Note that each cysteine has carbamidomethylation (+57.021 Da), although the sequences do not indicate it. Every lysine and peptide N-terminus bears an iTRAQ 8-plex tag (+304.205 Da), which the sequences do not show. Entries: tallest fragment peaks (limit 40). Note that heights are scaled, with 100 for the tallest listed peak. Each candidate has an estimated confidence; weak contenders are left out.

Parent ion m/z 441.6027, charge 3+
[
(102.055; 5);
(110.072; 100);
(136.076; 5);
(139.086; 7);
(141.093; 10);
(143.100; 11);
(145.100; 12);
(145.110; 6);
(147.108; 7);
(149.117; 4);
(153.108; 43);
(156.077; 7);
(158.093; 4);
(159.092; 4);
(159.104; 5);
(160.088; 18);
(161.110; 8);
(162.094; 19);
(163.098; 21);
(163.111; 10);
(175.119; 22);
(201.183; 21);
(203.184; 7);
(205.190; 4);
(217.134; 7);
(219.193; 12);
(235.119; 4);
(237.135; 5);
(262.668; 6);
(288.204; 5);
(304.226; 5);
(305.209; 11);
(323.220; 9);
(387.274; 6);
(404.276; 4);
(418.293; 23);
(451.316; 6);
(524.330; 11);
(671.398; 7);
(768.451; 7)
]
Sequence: LHPFHVIR, 0.99
Elemental formula: C56[13C]7H99N18[15N]O12; Precursor mass error: -4.8 ppm; Share of listed intensity explained: 39%; Bond coverage: 7 of 7; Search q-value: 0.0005; Precursor neutral mass: 1321.786 Da
Fragment matches: 175.119 (y1); 288.204 (y2); 387.274 (y3); 524.330 (y4); 262.668 (y4++); 671.398 (y5); 768.451 (y6); 418.293 (b1); 158.093 (y1-NH3); 110.072 (imm(H))

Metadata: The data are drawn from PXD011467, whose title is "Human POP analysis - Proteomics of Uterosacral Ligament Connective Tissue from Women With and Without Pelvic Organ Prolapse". The specimen is from Homo sapiens. Conditions of this sample: material: uterosacral ligament connective tissue. Protease: trypsin. Data were collected on Q Exactive.